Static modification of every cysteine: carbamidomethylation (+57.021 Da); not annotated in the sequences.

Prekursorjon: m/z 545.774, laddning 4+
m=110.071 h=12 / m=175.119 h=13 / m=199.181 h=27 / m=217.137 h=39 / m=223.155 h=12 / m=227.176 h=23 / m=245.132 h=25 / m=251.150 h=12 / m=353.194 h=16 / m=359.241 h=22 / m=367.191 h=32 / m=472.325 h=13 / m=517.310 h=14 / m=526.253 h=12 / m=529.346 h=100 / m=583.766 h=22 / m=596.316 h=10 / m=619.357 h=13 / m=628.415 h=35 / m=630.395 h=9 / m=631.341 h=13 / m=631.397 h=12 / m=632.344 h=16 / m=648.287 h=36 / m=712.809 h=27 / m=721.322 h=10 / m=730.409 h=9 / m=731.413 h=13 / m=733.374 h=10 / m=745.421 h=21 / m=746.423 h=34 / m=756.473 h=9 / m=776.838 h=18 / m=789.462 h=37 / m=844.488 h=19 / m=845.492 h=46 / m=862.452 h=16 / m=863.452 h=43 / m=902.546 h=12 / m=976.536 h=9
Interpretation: HIDSAHLYNN(deam)EEQVGLAIR, probable, 85%; alternatively HIDSAHLYN(deam)NEEQVGLAIR, unlikely, 10%
The fragments leave the site open.
Mods: deamidation on N10 | Cleavages seen: 10 of 18 | Neutral mass: 2179.067 Da | Order not shown by the fragments: H1-I2, D3-N9, A17-I18
Peaks accounted for (first sequence): 175.12 is y(1) +R | 359.24 is y(3) +AI | 472.33 is y(4) +L | 529.35 is y(5) +G | 628.42 is y(6) +V | 756.47 is y(7) +Q | 251.15 is b(2) +HI | 526.25 is b(9)^2 | 583.77 is b(10)^2 +N(deam) | 648.29 is b(11)^2 +E | 712.81 is b(12)^2 +E | 776.84 is b(13)^2 +Q | 223.16 is a(2) | 110.07 is Imm-H

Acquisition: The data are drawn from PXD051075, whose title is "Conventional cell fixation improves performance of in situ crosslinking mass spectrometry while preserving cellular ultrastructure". The study's record names Escherichia coli and Homo sapiens. For digestion, trypsin was used. Acquisition details: instrument Orbitrap Eclipse, fragmentation HCD.